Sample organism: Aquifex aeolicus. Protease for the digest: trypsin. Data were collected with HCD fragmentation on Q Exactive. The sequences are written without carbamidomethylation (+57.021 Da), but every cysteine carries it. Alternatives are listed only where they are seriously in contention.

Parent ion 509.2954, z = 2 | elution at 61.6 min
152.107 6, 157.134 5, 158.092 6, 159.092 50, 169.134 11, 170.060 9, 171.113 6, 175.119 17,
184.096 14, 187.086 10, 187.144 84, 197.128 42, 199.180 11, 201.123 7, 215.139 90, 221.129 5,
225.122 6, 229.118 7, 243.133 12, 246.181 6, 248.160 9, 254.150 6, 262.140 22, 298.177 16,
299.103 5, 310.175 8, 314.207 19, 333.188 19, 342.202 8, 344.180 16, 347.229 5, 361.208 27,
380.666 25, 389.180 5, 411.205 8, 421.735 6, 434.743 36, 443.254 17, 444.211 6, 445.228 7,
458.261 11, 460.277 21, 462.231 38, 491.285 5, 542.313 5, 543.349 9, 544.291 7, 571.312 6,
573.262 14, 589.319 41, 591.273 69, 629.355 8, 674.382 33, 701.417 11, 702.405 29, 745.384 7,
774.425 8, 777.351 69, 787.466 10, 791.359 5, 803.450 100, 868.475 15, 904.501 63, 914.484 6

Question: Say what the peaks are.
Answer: 262.14 = y2+, 361.21 = y3+, 460.28 = y4+, 589.32 = y5+, 702.41 = y6+, 803.45 = y7+, 904.50 = y8+, 215.14 = b2+, 344.18 = y3-NH3+, 443.25 = y4-NH3+, 571.31 = y5-H2O+, 197.13 = b2-H2O+, 298.18 = b3-H2O+, 187.14 = a2+, 201.12 = int EV-CO, 229.12 = int EV, 342.20 = int IEV, 445.23 = int TTIE

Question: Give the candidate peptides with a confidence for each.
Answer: {"ITTIEVVDK": 0.99}
Looks chimeric with: ELWEETGR, 2+, precursor 510.24. Ions: 175.12 = y1+, 243.13 = b2+, 333.19 = y3+, 462.23 = y4+, 591.27 = y5+, 777.35 = y6+